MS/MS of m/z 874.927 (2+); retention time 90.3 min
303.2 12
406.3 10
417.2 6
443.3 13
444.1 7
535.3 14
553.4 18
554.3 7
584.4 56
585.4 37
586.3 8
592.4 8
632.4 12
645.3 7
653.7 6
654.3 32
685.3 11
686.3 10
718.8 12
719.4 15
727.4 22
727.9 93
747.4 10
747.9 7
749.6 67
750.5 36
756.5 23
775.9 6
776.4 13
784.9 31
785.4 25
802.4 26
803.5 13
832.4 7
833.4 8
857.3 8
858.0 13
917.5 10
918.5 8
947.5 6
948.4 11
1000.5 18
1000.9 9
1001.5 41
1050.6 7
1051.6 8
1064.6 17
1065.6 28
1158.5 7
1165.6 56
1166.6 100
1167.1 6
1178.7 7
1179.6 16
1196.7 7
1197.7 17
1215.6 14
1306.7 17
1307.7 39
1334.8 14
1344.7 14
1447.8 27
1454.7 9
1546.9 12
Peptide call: [TMTpro]-TEGPLDFNQFGGY (very likely, 90%)
PTMs: a TMTpro tag on the N-terminus | Chemical formula: C74[13C]7H114N16[15N]2O25 | Theoretical neutral mass: 1747.8378 Da | Backbone bonds with an ion: 8 of 12 | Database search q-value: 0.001 | Specificity: one end was not made by the enzyme
Labelled peaks:
- y4, 443.3
- y6, 685.3
- y7, 832.4
- y8, 947.5
- b1, 406.3
- b2, 535.3
- b3, 592.4
- b5, 802.4
- b6, 917.5
- b7, 1064.6
- b8, 1178.7
- b9, 1306.7
- y5-H2O, 553.4
- y11-H2O, 1196.7
- b5 iso1, 803.5

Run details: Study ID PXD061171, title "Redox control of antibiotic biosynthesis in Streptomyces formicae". Sample source (organism): Streptomyces formicae. Sample details: material: whole-cell biomass; medium: SFM agar; time: 5 days growth. Proteins were proteolysed with trypsin. These are CID spectra acquired on Orbitrap Eclipse. The fragment scans are low resolution (about ±0.5 m/z).